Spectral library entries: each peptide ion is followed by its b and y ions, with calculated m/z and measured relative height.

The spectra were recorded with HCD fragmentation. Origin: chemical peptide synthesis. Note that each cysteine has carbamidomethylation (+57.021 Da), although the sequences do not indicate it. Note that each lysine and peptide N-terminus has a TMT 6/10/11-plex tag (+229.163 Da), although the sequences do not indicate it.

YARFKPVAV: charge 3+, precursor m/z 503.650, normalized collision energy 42
118.086	60	y1
189.123	70	y2
288.192	5	y3
310.690	100	b3^2
384.224	15	b4^2
385.245	55	y4
393.234	95	b1
464.271	75	b2
558.858	30	y8^2
562.853	10	b5^2
611.379	15	b6^2
620.372	20	b3
660.913	20	b7^2
742.502	15	y5
767.440	70	b4
889.571	15	y6

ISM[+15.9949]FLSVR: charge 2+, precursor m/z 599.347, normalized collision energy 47
175.119	100	y1
274.187	16	y2
343.254	45	b1
361.219	10	y3
430.286	40	b2
474.303	6	y4
577.322	11	b3
621.372	13	y5
724.390	5	b4

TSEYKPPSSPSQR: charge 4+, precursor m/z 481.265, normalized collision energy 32
175.119	12	y1
244.135	12	y4^2
303.178	3	y2
379.693	16	y7^2
390.210	9	y3
428.220	49	y8^2
487.262	27	y4
534.310	100	b5^2
574.294	17	y5
606.849	10	y9^2
661.326	17	y6
710.356	5	b4
718.395	6	b9^2
758.379	56	y7
855.432	86	y8

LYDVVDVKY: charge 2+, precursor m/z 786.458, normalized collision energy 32
343.254	53	b1
506.318	18	b2
539.339	24	y2
621.345	87	b3
638.407	91	y3
695.921	63	b8^2
720.413	32	b4
753.434	29	y4
819.481	27	b5
852.503	32	y5
934.508	100	b6
951.571	59	y6
1033.577	27	b7
1066.598	24	y7
1229.661	48	y8

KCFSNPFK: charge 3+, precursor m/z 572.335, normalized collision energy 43
294.218	18	b1^2
310.702	9	y3^2
374.233	38	b2^2
376.276	100	y1
447.767	30	b3^2
491.283	37	b4^2
523.344	49	y2
548.305	69	b5^2
587.428	16	b1
596.831	7	b6^2
620.397	79	y3
670.365	2	b7^2
734.440	11	y4
747.459	5	b2
821.472	8	y5
894.527	5	b3
968.540	3	y6
981.559	3	b4
1095.602	13	b5
1128.571	4	y7

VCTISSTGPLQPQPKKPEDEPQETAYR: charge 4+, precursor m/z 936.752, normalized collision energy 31
175.119	7	y1
329.239	14	b1
510.267	14	y4
590.317	7	b3
703.401	29	b4
716.056	7	y14^3
790.433	14	b5
791.093	43	y16^3
804.141	14	b16^3
864.421	21	y7
877.465	14	b6
903.825	7	y19^3
917.849	21	b19^3
960.863	7	b20^3
978.513	21	b7
993.464	36	y8
1035.534	50	b8
1073.581	36	y14^2
1186.137	100	y16^2
1245.671	14	b10
1334.586	14	y11
1373.730	14	b11

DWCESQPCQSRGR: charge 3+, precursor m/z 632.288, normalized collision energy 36
175.119	58	y1
232.140	19	y2
302.170	7	y5^2
345.197	50	b1
430.711	53	y7^2
475.274	8	y4
531.276	32	b2
538.257	61	y9^2
602.778	7	y10^2
682.793	14	y11^2
691.307	55	b3
763.363	11	y6
775.833	100	y12^2
820.350	78	b4
860.416	43	y7
860.872	20	b12^2
907.382	47	b5
1035.440	36	b6

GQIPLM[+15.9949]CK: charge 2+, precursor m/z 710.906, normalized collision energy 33
287.192	13	b1
376.276	13	y1
415.250	87	b2
528.334	100	b3
536.306	13	y2
738.471	7	b5
893.479	33	y5

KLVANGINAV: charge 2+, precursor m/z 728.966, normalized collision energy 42
118.086	4	y1
189.123	7	y2
303.166	1	y3
492.834	69	b5^2
521.345	100	b6^2
577.887	12	b7^2
587.428	20	b1
634.908	16	b8^2
700.512	12	b2
799.581	9	b3
870.618	5	b4
984.661	8	b5
1041.682	11	b6

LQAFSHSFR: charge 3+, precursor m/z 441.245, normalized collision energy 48
175.119	44	y1
273.643	6	y4^2
322.187	10	y2
343.254	100	b1
409.219	35	y3
471.313	95	b2
542.350	21	b3
546.278	7	y4
633.310	6	y5
689.418	2	b4

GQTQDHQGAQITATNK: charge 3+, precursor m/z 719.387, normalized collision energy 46
287.192	9	b1
376.276	18	y1
415.250	19	b2
448.725	23	b6^2
490.319	14	y2
512.754	18	b7^2
516.298	18	b3
541.265	24	b8^2
576.783	7	b9^2
591.366	17	y3
640.813	2	b10^2
644.357	19	b4
662.403	13	y4
759.383	100	b5
763.451	16	y5
876.535	5	y6
896.442	11	b6
1024.501	1	b7
1081.522	1	b8
1132.652	1	y9

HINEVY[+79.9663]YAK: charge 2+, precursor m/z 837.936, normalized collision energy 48
362.203	4	b4^2
367.229	100	b1
376.276	35	y1
447.313	21	y2
480.313	21	b2
594.356	18	b3
610.376	14	y3
723.399	22	b4
822.467	7	b5
853.406	4	y4
952.474	1	y5